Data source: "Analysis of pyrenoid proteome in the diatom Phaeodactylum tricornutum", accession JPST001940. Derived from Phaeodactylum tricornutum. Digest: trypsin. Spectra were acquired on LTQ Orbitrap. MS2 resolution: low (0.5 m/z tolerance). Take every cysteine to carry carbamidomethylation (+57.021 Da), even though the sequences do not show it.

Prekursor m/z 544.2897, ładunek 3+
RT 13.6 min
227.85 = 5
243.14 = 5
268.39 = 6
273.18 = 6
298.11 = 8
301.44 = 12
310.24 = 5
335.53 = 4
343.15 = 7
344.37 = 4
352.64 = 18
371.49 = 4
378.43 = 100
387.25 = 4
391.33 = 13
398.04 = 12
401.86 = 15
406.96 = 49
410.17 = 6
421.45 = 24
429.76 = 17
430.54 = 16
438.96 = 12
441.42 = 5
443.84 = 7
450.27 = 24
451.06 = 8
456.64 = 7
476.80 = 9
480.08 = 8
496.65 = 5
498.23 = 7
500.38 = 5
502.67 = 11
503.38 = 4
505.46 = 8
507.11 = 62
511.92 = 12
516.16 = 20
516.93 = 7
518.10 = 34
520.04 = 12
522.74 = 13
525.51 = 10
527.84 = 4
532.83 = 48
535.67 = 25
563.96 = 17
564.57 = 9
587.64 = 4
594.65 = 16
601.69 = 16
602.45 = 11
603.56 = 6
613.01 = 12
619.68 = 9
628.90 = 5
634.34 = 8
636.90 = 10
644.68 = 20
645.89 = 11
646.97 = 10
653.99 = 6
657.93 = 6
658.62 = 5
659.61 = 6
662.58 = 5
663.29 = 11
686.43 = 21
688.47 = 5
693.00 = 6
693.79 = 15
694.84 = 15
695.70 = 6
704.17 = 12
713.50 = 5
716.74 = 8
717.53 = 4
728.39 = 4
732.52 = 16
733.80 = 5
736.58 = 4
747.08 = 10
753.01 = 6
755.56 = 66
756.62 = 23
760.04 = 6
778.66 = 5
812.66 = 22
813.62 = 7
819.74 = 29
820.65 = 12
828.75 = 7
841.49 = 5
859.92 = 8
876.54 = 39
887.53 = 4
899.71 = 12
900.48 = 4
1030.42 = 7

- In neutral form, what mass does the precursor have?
  Multiplying (m/z − 1.00728) by 3 gives a neutral mass of 1629.847 Da.

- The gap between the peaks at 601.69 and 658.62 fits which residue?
  Delta = 56.93; match: glycine (G) (residue mass 57.02).

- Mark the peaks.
  m/z 391.33: y3 +TDR
m/z 601.69: y5 +PI
m/z 658.62: y6 +G
m/z 755.56: y7 +P
m/z 378.43: y7++
m/z 812.66: y8 +G
m/z 406.96: y8++
m/z 899.71: y9 +S
m/z 450.27: y9++
m/z 507.11: y10++ +L
m/z 563.96: y11++ +N
m/z 505.46: b4
m/z 619.68: b5 +N
m/z 732.52: b6 +L
m/z 819.74: b7 +S
m/z 876.54: b8 +G
m/z 438.96: b8++
m/z 516.16: b10++ +PG
m/z 301.44: y5++ or b5-H2O++
m/z 756.62: y7 isotope
m/z 813.62: y8 isotope
m/z 820.65: b7 isotope

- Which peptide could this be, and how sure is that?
  #1 NKVYNLSGPGPITDR, confident

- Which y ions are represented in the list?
  y3, y5, y6, y7, y8, y9, y10 and y11.

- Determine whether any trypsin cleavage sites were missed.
  1, after K2.

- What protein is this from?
  NAD(P)-binding domain-containing protein (PTTT1_LOCUS31397, A0A8J9SAC1), residues 240 to 254.

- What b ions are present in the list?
  b4, b5, b6, b7, b8 and b10.